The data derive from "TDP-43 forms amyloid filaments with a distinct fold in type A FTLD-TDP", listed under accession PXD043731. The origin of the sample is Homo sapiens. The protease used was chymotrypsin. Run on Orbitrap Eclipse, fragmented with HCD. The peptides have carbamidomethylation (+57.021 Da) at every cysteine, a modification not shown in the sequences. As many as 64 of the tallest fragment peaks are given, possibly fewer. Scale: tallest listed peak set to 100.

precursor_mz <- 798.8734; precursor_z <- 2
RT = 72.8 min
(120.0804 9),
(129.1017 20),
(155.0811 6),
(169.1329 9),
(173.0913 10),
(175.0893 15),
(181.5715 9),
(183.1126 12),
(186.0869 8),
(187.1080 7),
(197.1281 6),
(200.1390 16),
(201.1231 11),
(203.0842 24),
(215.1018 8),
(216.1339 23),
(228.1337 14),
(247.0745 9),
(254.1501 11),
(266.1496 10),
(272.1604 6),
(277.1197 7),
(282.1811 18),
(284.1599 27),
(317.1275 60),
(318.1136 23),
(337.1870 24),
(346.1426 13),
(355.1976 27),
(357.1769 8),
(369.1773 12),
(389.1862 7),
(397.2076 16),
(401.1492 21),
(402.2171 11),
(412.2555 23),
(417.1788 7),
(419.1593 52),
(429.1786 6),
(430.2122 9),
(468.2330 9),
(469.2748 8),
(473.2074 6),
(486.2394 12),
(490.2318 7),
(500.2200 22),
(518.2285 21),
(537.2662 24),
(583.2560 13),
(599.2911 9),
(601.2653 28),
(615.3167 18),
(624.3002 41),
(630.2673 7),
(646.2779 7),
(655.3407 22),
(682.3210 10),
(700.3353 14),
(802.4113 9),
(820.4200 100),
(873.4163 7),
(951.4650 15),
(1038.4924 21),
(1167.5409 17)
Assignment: MANLESMPVSKGGEF
Conf.: 99%
Molecular formula: C68H109N17O23S2; Bonds covered: 8 of 14; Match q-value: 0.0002; Protein: Calcium-dependent secretion activator 1 (CADPS, Q9ULU8); Location: 351-365; Taxon: Homo sapiens; Neutral mass: 1595.732 Da; Order not shown by the fragments: M1-A2, P8-V9, K11-F15
Assignments:
537.2662 → y5
624.3002 → y6
820.4200 → y8
951.4650 → y9
1038.4924 → y10
1167.5409 → y11
203.0842 → b2
317.1275 → b3
430.2122 → b4
277.1197 → y2-18
802.4113 → y8-18
175.0893 → a2
402.2171 → a4
266.1496 → PVS-18 internal
284.1599 → PVS internal
357.1769 → NLE internal
412.2555 → PVSK internal
469.2748 → PVSKG internal
120.0804 → imm F